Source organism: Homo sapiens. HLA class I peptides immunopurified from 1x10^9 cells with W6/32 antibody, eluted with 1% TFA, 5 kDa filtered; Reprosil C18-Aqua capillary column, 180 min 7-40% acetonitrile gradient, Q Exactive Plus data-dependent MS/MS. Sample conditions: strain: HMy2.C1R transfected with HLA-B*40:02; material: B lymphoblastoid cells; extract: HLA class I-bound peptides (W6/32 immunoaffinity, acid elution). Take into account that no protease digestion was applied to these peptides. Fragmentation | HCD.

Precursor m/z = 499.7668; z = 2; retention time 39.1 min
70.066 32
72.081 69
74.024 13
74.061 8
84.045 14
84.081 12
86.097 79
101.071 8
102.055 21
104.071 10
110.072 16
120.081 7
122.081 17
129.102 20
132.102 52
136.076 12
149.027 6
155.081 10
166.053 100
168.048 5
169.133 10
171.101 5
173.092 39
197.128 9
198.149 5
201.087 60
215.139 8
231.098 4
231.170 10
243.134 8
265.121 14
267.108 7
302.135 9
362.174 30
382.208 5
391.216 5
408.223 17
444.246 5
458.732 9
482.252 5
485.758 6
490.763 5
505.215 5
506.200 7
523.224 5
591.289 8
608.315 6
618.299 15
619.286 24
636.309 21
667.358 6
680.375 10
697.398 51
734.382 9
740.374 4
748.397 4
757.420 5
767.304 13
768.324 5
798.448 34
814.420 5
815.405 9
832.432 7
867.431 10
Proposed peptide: AETPRPSQL
Confidence: 99%
Also possible: nothing close
Modifications: none
Molecular formula: C42H71N13O15
Calculated mass: 997.5193 Da
Precursor mass error: -0.2 ppm
Matched intensity: 43%
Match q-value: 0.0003
From protein: Signal-induced proliferation-associated 1-like protein 3 (SIPA1L3, O60292)
Species: Homo sapiens
Order taken from the database: A1-E2, P4-R5, P6-Q8
Marked peaks:
70.066 32 P immonium
72.081 69 ?
74.024 13 ?
74.061 8 T immonium
84.045 14 E-H2O immonium
84.081 12 ?
86.097 79 L/I immonium
101.071 8 Q immonium
102.055 21 E immonium
104.071 10 ?
110.072 16 ?
120.081 7 ?
122.081 17 ?
129.102 20 ?
132.102 52 y1
136.076 12 ?
149.027 6 ?
155.081 10 ?
166.053 100 ?
168.048 5 ?
169.133 10 ?
171.101 5 ?
173.092 39 a2
197.128 9 ?
198.149 5 ?
201.087 60 b2
215.139 8 ?
231.098 4 ?
231.170 10 ?
243.134 8 y2-NH3
265.121 14 ?
267.108 7 ?
302.135 9 b3
362.174 30 ?
382.208 5 ?
391.216 5 y7-NH3++
408.223 17 ?
444.246 5 y4
458.732 9 ?
482.252 5 ?
485.758 6 ?
490.763 5 precursor-H2O++
505.215 5 ?
506.200 7 ?
523.224 5 ?
591.289 8 ?
608.315 6 ?
618.299 15 ?
619.286 24 ?
636.309 21 ?
667.358 6 ?
680.375 10 y6-NH3
697.398 51 y6
734.382 9 ?
740.374 4 ?
748.397 4 ?
757.420 5 ?
767.304 13 ?
768.324 5 ?
798.448 34 y7
814.420 5 ?
815.405 9 ?
832.432 7 ?
867.431 10 b8